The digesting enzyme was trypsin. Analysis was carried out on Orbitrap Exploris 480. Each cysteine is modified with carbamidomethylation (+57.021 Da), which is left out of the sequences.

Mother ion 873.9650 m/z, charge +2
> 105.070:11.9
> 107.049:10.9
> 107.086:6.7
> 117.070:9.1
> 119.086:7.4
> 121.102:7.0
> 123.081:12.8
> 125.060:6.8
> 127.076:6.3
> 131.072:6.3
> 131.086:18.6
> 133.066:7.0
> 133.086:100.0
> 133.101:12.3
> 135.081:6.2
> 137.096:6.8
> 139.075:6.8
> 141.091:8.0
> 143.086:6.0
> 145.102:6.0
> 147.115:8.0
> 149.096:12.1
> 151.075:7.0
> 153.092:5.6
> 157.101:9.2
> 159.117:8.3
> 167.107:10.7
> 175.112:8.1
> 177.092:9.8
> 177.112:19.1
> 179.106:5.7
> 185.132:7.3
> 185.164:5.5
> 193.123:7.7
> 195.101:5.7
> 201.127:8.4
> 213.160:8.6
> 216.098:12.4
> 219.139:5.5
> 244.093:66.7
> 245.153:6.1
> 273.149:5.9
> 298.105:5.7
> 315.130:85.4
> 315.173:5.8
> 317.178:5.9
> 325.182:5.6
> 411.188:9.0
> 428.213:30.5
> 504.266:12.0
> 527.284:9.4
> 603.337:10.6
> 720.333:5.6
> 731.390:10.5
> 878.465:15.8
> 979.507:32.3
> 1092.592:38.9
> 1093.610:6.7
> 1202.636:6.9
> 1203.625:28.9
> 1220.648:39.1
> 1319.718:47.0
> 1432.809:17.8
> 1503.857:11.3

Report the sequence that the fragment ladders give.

The precursor's neutral mass is 1745.915 Da, given m/z 873.9650 and charge 2+.

Reading the y ions from the C-terminus, with water plus a proton (19.018) as the start:
y1 147.115: +128.097 = K
y? 504.266: +357.151 = residues not identified by this step
y? 603.337: +99.071 = V
y? 731.390: +128.053 = Q
y? 878.465: +147.075 = F
y? 979.507: +101.042 = T
y? 1092.592: +113.085 = L/I
y? 1220.648: +128.056 = Q
y? 1319.718: +99.070 = V
y? 1432.809: +113.091 = L/I
y? 1503.857: +71.048 = A
From the end of the y ladder to the whole peptide (MH+): 243.07 = possibly D + Q, or E + N

In the b series, reading runs from the N-terminus and begins at a proton (1.007):
b2 244.093: +243.086 = possibly D + Q, or E + N, or G + W
b3 315.130: +71.037 = A
b4 428.213: +113.083 = L/I
b5 527.284: +99.071 = V

What the steps support is <243.086>ALVQLTFQV<357.151>K; they leave the rest open. Leu and Ile weigh the same, so both are written L.

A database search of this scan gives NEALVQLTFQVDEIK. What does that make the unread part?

- NE: calculated 243.086, observed 243.086
- DEI: calculated 357.154, observed 357.151
Peptide mass: 1745.920 Da (calculated).

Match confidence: 99%
Peak annotations: [(147.12, "y1"), (185.16, "internal LV-CO"), (213.16, "internal LV"), (216.10, "a2"), (244.09, "b2"), (298.11, "b3-NH3"), (315.13, "b3"), (411.19, "b4-NH3"), (428.21, "b4"), (504.27, "y4"), (527.28, "b5"), (603.34, "y5"), (731.39, "y6"), (878.47, "y7"), (979.51, "y8"), (1092.59, "y9"), (1202.64, "y10-H2O"), (1203.63, "y10-NH3"), (1220.65, "y10"), (1319.72, "y11"), (1432.81, "y12"), (1503.86, "y13")]